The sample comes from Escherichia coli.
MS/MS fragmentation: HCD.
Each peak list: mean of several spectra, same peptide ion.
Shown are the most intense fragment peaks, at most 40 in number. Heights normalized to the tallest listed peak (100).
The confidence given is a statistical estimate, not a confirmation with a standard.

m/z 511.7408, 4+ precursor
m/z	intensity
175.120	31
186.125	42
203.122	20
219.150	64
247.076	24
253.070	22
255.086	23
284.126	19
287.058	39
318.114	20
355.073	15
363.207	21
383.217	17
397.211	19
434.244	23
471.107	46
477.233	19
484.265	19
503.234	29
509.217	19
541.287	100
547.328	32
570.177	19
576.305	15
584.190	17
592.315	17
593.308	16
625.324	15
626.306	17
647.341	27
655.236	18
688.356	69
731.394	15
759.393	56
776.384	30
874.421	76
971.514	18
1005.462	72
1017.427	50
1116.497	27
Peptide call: YAALC[Carbamidomethyl]DVFVMDAFGTAHR (99%)
Modified residues: carbamidomethylation on C5
Protein match: Phosphoglycerate kinase (pgk, P0A799)
Location: 129-146
Organism: Escherichia coli
Peak identities:
y5 541.29
y8 874.42
y9 1005.46
y6 688.36
y7 759.39
y1 175.12
y9++ 503.23
internal MDA 318.11
y4 484.27
y11++ 626.31
y3 383.22